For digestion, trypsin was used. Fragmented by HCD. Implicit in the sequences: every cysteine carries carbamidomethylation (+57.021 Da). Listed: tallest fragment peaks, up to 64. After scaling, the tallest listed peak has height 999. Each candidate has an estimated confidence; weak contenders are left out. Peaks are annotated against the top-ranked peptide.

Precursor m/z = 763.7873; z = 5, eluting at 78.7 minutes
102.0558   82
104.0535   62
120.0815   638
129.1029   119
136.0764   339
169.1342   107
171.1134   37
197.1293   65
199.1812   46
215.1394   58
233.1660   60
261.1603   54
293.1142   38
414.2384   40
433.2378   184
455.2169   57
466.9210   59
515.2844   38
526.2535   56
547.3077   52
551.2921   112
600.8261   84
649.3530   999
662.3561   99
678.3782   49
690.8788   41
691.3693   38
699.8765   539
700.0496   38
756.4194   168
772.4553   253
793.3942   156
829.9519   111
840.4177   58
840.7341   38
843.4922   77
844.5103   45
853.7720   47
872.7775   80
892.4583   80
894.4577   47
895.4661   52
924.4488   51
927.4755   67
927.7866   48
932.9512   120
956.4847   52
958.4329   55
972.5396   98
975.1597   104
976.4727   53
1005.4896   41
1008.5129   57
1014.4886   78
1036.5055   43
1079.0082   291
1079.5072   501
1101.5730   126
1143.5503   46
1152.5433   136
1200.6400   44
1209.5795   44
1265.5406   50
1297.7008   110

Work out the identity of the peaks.
y5 547.3077
y7 772.4553
y8 843.4922
y9 972.5396
y10 1101.5730
y10++ 551.2921
y11 1200.6400
y11++ 600.8261
y12 1297.7008
y12++ 649.3530
y12+++ 433.2378
y13++ 699.8765
y13+++ 466.9210
y14++ 756.4194
y15++ 829.9519
y22+++ 853.7720
y23+++ 872.7775
y26+++ 975.1597
b4 414.2384
b5 515.2844
b6 662.3561
b7 793.3942
b8 892.4583
b10 1036.5055
b17++ 932.9512
b18++ 1014.4886
b19++ 1079.0082
b20++ 1152.5433
y13-H2O++ 690.8788
y13-NH3++ 691.3693
b17-NH3++ 924.4488
b18-H2O++ 1005.4896
b20-H2O++ 1143.5503
internal-PV-CO 169.1342
internal-PV 197.1293
internal-LT 215.1394
internal-FL-CO 233.1660
internal-FL 261.1603
internal-EY 293.1142
internal-PVEE 455.2169
internal-PVEEA 526.2535
Imm-E 102.0558
Imm-M 104.0535
Imm-F 120.0815
Imm-Y 136.0764
b19++ M+1 1079.5072

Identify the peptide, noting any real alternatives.
VDKATFMVGSYGPRPEEYEFLTPVEEAPKGMLAR
Confidence: 99%

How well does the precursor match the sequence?
From the calculated m/z, 763.7822, an error of +6.7 ppm follows.

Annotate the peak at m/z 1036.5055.
The peak at m/z 1036.5055 is the ion b10, which here means the first 10 residues (VDKATFMVGS), charge 1+.

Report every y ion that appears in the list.
y5, y7, y8, y9, y10, y11, y12, y13, y14, y15, y22, y23 and y26.

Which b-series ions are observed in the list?
b4, b5, b6, b7, b8, b10, b17, b18, b19 and b20.